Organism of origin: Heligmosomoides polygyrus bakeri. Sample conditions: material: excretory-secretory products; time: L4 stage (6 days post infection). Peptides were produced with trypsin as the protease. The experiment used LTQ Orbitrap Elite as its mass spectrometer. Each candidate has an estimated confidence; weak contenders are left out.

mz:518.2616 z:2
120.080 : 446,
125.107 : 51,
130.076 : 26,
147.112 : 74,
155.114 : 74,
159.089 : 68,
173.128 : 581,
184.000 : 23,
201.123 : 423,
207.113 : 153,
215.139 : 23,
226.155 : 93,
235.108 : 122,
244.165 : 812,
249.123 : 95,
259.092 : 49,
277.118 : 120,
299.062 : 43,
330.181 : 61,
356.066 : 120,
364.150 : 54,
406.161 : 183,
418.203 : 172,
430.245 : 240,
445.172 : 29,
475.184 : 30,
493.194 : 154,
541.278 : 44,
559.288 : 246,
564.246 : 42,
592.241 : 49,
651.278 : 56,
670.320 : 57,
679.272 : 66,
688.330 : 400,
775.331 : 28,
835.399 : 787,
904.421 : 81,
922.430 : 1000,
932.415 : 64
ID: LSFEEWPK (prob. 0.99)
Mods: none | Monoisotopic mass: 1034.5073 Da | Protein match: GST N-terminal domain-containing protein (HPBE_LOCUS19798, A0A183GCB3) | Residues: 39-46 | Precursor neutral mass: 1034.509 Da | Order not fixed by the main ion series: none
Explained peaks:
120.080 : 446 [imm(F)],
125.107 : 51 [unassigned],
130.076 : 26 [unassigned],
147.112 : 74 [y1],
155.114 : 74 [unassigned],
159.089 : 68 [imm(W)],
173.128 : 581 [a2],
184.000 : 23 [unassigned],
201.123 : 423 [b2],
207.113 : 153 [internal SF-CO],
215.139 : 23 [unassigned],
226.155 : 93 [y2-H2O],
235.108 : 122 [internal SF],
244.165 : 812 [y2],
249.123 : 95 [internal FE-CO],
259.092 : 49 [internal EE],
277.118 : 120 [internal FE],
299.062 : 43 [unassigned],
330.181 : 61 [b3-H2O],
356.066 : 120 [unassigned],
364.150 : 54 [internal SFE],
406.161 : 183 [internal FEE],
418.203 : 172 [y6^2],
430.245 : 240 [y3],
445.172 : 29 [internal EEW],
475.184 : 30 [unassigned],
493.194 : 154 [internal SFEE],
541.278 : 44 [y4-H2O],
559.288 : 246 [y4],
564.246 : 42 [unassigned],
592.241 : 49 [internal FEEW],
651.278 : 56 [unassigned],
670.320 : 57 [y5-H2O],
679.272 : 66 [unassigned],
688.330 : 400 [y5],
775.331 : 28 [unassigned],
835.399 : 787 [y6],
904.421 : 81 [y7-H2O],
922.430 : 1000 [y7],
932.415 : 64 [unassigned]